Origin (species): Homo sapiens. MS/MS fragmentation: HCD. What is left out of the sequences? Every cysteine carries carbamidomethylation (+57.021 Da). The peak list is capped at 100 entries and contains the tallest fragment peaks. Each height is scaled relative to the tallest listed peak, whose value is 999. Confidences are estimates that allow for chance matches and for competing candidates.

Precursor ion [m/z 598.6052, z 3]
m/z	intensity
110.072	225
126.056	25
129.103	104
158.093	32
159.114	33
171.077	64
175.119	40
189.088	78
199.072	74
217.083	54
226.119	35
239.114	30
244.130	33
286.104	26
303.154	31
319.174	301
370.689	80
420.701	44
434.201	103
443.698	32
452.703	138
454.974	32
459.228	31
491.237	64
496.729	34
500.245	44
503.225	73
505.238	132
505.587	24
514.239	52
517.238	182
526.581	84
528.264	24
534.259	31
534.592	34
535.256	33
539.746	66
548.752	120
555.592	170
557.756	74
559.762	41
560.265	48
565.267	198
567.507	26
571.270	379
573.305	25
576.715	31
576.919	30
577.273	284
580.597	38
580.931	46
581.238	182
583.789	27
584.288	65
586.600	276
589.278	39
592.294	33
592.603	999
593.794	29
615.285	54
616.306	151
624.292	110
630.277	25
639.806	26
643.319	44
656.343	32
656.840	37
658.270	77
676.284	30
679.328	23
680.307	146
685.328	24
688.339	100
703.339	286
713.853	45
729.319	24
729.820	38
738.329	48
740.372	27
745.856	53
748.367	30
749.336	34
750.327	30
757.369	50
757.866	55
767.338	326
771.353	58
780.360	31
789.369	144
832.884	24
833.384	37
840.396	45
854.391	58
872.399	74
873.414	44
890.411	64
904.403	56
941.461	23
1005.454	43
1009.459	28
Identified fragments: [(175.12, "y1 +R"), (319.17, "y3 +SG"), (434.20, "y4 +D"), (581.24, "y5 +M(ox)"), (680.31, "y6 +V"), (767.34, "y7 +S"), (904.40, "y8 +H"), (452.70, "y8 2+"), (1005.45, "y9 +T"), (503.23, "y9 2+"), (559.76, "y10 2+ +I"), (624.29, "y11 2+ +E"), (688.34, "y12 2+ +K"), (745.86, "y13 2+ +D"), (526.58, "y14 3+ +S"), (832.88, "y15 2+ +S"), (555.59, "y15 3+"), (217.08, "b2 +ES"), (676.28, "b6"), (789.37, "b7 +I"), (890.41, "b8 +T"), (514.24, "b9 2+ +H"), (557.76, "b10 2+ +S"), (738.33, "b13 2+ +VM(ox)D"), (158.09, "y1-NH3"), (517.24, "y5-CH4SO"), (616.31, "y6-CH4SO"), (703.34, "y7-CH4SO"), (749.34, "y7-H2O"), (840.40, "y8-CH4SO"), (420.70, "y8-CH4SO 2+"), (443.70, "y8-H2O 2+"), (592.29, "y11-CH4SO 2+"), (615.29, "y11-H2O 2+"), (656.34, "y12-CH4SO 2+"), (679.33, "y12-H2O 2+"), (713.85, "y13-CH4SO 2+"), (780.36, "y14-H2O 2+"), (199.07, "b2-H2O"), (286.10, "b3-H2O"), (658.27, "b6-H2O"), (771.35, "b7-H2O"), (872.40, "b8-H2O"), (1009.46, "b9-H2O"), (505.24, "b9-H2O 2+"), (548.75, "b10-H2O 2+"), (729.32, "b13-H2O 2+"), (729.82, "b13-NH3 2+"), (189.09, "a2"), (577.27, "precursor-CH4SO 3+"), (592.60, "precursor-H2O 3+"), (239.11, "internal TH"), (244.13, "internal DK"), (110.07, "Imm-H"), (560.27, "y10 2+ isotope"), (656.84, "y12-CH4SO 2+ isotope"), (833.38, "y15 2+ isotope")]
Rank 1: ESSDKEITHSVM(ox)DSGR [high]
Calculated monoisotopic mass: 1792.7898 Da; Explained intensity: 71%; Stretches of unproven order: S14-G15